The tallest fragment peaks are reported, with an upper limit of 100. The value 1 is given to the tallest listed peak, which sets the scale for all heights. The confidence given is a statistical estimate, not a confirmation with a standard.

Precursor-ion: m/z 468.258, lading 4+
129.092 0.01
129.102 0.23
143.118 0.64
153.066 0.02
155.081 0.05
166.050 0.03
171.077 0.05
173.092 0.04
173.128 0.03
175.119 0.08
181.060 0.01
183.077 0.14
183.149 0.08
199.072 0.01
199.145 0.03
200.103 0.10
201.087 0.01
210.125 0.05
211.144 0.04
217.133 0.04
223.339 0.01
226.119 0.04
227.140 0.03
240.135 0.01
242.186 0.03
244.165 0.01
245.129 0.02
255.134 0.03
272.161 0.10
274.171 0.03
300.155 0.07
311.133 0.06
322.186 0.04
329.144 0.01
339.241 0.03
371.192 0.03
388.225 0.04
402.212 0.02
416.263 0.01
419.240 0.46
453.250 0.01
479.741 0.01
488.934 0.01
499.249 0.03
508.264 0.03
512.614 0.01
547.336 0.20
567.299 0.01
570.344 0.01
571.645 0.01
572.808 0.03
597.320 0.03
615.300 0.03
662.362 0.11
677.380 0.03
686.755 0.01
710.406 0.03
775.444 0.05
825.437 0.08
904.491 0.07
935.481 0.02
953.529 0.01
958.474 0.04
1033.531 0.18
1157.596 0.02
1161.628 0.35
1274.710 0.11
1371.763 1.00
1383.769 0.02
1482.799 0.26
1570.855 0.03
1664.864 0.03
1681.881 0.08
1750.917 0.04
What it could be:
- [+57.0215]-LEAQPLKEELDKPFR 80%
- LE[+57.0215]AQPLKEELDKPFR 5%
What each peak is for the first candidate: y(1)+ (175.119), y(2)+ (322.186), y(3)+ (419.240), y(3)++ (210.125), y(4)+ (547.336), y(4)++ (274.171), y(5)+ (662.362), y(6)+ (775.444), y(6)++ (388.225), y(7)+ (904.491), y(8)+ (1033.531), y(9)+ (1161.628), y(10)+ (1274.710), y(11)+ (1371.763), y(13)+ (1570.855), y(14)+++ (567.299), b(2)+ (300.155), b(3)+ (371.192), b(4)+ (499.249), y(3)-NH3+ (402.212), y(8)-H2O++ (508.264), y(9)-NH3++ (572.808), y(11)-H2O++ (677.380), y(12)-NH3+ (1482.799), y(14)-H2O+ (1681.881), a(1)+ (143.118), a(2)+ (272.161), internal-EA-CO (173.092), internal-EA-H2O (183.077), internal-PL-CO (183.149), internal-AQ (200.103), internal-EA (201.087), internal-PL (211.144), internal-PF-CO (217.133), internal-QP (226.119), internal-LK (242.186), internal-PF (245.129), internal-EAQ-H2O (311.133), internal-EAQ (329.144), internal-PLK (339.241), internal-PLKEE (597.320), internal-PLKEEL (710.406)

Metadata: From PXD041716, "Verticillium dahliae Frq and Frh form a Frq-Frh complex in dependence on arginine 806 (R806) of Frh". Sample from Verticillium dahliae JR2. Conditions of this sample: strain: JR2; material: mycelium; medium: simulated xylem medium; time: 2 days; extract: GFP pull-down eluate. Proteins were cut into peptides with trypsin. Instrument | Q Exactive HF. Fragments with a clear isotope pattern were recalculated as singly charged ions.